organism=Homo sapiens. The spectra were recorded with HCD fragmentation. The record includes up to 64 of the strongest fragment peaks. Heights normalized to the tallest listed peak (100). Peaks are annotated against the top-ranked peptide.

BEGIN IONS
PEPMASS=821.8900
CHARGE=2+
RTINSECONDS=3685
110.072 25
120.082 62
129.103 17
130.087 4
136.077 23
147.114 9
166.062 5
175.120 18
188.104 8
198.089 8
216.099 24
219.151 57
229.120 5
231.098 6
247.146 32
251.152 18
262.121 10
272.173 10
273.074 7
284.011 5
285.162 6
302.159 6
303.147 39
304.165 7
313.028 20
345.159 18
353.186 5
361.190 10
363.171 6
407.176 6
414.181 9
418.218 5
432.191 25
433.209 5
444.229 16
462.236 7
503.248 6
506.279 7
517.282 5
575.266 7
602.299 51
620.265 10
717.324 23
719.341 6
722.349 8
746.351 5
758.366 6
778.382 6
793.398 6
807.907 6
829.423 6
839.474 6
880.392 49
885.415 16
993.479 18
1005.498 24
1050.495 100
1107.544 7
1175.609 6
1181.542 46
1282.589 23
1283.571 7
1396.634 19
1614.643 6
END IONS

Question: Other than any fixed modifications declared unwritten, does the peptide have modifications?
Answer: None.

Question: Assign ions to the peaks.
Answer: 303.147: y(2); 432.191: y(3); 602.299: y(5); 717.324: y(6); 880.392: y(7); 993.479: y(8); 1050.495: y(9); 1181.542: y(10); 1282.589: y(11); 1396.634: y(12); 247.146: b(2); 361.190: b(3); 462.236: b(4); 414.181: y(3)-H2O; 444.229: b(4)-H2O; 575.266: b(5)-H2O; 219.151: a(2); 188.104: internal-NT-CO; 198.089: internal-NT-H2O; 216.099: internal-NT; 262.121: internal-FN; 302.159: internal-MGL; 345.159: internal-FNT-H2O; 363.171: internal-FNT; 110.072: Imm-H; 120.082: Imm-F; 136.077: Imm-Y

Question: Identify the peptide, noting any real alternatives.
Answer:
#1 VFNTMGLYDGIEHF | 0.99

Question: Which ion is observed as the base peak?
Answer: Assignment for m/z 1050.495: y(9), i.e. the last 9 residues (GLYDGIEHF), charge 1+.

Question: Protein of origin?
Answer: Melanoma-associated antigen B10 (MAGEB10, Q96LZ2), residues 226 to 239.